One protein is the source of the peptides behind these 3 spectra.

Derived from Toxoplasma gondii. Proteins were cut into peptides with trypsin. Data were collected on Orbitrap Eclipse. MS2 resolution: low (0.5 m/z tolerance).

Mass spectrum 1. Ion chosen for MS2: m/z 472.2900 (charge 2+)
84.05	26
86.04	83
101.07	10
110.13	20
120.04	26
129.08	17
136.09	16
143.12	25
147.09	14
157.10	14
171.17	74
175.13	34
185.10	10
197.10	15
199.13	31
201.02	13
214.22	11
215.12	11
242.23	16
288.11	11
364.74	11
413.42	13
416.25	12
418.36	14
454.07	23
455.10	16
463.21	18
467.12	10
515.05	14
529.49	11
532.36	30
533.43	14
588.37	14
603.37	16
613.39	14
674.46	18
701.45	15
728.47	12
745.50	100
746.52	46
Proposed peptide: VVAAAPLFR (confident, 99%)
Labelled peaks: {"y1+": 175.13, "y4+": 532.36, "y5+": 603.37, "y6+": 674.46, "y7+": 745.50, "b2+": 199.13, "y1-H2O+": 157.10, "y7-NH3+": 728.47, "a2+": 171.17, "a3+": 242.23, "prec-H2O++": 463.21, "immonium L/I": 86.04, "immonium F": 120.04, "y4+ isotope": 533.43, "y7+ isotope": 746.52}

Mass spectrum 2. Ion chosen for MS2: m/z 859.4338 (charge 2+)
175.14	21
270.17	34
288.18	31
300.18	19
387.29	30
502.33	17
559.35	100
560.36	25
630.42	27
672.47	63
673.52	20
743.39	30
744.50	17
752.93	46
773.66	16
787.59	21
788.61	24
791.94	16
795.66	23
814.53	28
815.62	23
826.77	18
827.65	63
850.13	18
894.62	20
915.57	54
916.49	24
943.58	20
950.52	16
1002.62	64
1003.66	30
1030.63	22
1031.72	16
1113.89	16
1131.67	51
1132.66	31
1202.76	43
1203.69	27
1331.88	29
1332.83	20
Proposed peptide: SSIVEAESGADIPSISR (confident, 99%)
Labelled peaks: {"y5+": 559.35, "y6+": 672.47, "y7+": 787.59, "y9+": 915.57, "y10+": 1002.62, "y11+": 1131.67, "y12+": 1202.76, "y13+": 1331.88, "b3+": 288.18, "b4+": 387.29, "b3-H2O+": 270.17, "b2+ or y1+": 175.14, "y5+ isotope": 560.36, "y6+ isotope": 673.52, "y9+ isotope": 916.49, "y10+ isotope": 1003.66, "y11+ isotope": 1132.66, "y12+ isotope": 1203.69, "y13+ isotope": 1332.83}

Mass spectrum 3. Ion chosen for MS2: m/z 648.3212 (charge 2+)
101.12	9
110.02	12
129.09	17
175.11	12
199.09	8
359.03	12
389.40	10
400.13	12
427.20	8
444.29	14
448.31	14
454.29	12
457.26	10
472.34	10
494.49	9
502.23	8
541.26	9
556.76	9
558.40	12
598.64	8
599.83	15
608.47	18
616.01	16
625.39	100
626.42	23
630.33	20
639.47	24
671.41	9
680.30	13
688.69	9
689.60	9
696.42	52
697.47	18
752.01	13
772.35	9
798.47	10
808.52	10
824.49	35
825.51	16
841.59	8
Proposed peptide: GADDLQAPAGPQR (confident, 99%)
Labelled peaks: {"y1+": 175.11, "y3+": 400.13, "y4+": 457.26, "y6+": 625.39, "y7+": 696.42, "y8+": 824.49, "b2+": 129.09, "b4+": 359.03, "b5+": 472.34, "b7+": 671.41, "b5-H2O+": 454.29, "a2+": 101.12, "a5+": 444.29, "prec-H2O++": 639.47, "y6+ isotope": 626.42, "y7+ isotope": 697.47, "y8+ isotope": 825.51}

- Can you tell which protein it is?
  Replication factor-a protein 1 (Rpa1) subfamily protein (TGME49_236080, S8G4V7).

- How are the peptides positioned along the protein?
  GADDLQAPAGPQR (403-415), SSIVEAESGADIPSISR (548-564), VVAAAPLFR (867-875).

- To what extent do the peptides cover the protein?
  4% of the protein: 39 of 900 residues.